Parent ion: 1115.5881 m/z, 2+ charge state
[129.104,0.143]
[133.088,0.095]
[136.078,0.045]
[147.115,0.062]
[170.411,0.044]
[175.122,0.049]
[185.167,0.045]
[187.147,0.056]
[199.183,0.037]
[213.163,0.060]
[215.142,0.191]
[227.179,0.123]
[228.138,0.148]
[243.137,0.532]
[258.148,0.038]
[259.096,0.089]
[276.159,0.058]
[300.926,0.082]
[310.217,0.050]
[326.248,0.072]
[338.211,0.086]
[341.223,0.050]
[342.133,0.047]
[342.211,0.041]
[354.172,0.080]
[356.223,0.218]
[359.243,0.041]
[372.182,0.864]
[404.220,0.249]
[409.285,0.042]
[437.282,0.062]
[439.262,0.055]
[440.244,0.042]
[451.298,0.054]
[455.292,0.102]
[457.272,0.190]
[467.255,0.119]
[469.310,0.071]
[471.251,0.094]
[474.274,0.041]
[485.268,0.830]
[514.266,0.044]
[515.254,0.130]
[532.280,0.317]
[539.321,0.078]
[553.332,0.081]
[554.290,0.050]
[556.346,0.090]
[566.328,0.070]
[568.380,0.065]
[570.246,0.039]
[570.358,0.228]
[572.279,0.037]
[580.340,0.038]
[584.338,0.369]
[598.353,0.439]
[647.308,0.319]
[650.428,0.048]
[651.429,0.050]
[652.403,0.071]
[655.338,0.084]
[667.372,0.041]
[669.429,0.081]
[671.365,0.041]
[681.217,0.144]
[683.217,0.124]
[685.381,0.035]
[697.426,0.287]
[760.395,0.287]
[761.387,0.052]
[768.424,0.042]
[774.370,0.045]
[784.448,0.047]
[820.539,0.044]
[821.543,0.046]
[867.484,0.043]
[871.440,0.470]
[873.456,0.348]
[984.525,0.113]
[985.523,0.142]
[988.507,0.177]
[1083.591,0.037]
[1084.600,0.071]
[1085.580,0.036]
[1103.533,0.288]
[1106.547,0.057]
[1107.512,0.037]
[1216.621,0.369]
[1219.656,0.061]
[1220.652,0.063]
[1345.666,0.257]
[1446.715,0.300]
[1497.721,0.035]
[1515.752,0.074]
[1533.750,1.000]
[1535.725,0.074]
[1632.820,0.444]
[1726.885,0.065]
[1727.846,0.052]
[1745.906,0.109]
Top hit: LEELLVSTELDDILDQGAEK (0.99)
Elemental formula: C96H160N22O38; Calculated mass: 2229.1264 Da; Error: +15.8 ppm; Bonds covered: 16 of 19; Organism: Brochothrix thermosphacta; Neutral mass: 2229.162 Da
Annotated peaks: 129.10 is y1-H2O+; 147.12 is y1+; 185.17 is LV-CO internal; 199.18 is LL-CO internal; 213.16 is LV internal; 215.14 is a2+; 227.18 is LL internal; 243.14 is b2+; 258.15 is y2-H2O+; 259.10 is EE internal; 276.16 is y2+; 326.25 is LLV internal; 338.21 is ELL-H2O internal; 354.17 is b3-H2O+; 356.22 is ELL internal; 372.18 is b3+; 404.22 is y4+; 455.29 is ELLV internal; 457.27 is a4+; 467.26 is b4-H2O+; 485.27 is b4+; 514.27 is y5-H2O+; 515.25 is y5-NH3+; 532.28 is y5+; 570.36 is a5+; 580.34 is b5-H2O+; 598.35 is b5+; 647.31 is y6+; 669.43 is a6+; 697.43 is b6+; 760.40 is y7+; 873.46 is y16++; 985.52 is y18-H2O++; 988.51 is y9+; 1103.53 is y10+; 1216.62 is y11+; 1345.67 is y12+; 1446.72 is y13+; 1515.75 is y14-H2O+; 1533.75 is y14+; 1632.82 is y15+; 1745.91 is y16+

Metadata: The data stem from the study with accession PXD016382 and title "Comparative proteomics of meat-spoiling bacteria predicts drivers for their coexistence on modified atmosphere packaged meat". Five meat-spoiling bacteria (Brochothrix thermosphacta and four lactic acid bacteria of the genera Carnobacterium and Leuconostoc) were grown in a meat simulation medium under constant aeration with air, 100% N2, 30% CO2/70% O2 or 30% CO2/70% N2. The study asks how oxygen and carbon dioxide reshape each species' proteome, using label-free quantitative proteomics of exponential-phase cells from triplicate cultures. Recorded for this sample: material: bacterial cells; medium: meat simulation medium; time: exponential growth phase. Digest: trypsin. Spectra from Q Exactive HF-X, fragmentation method HCD.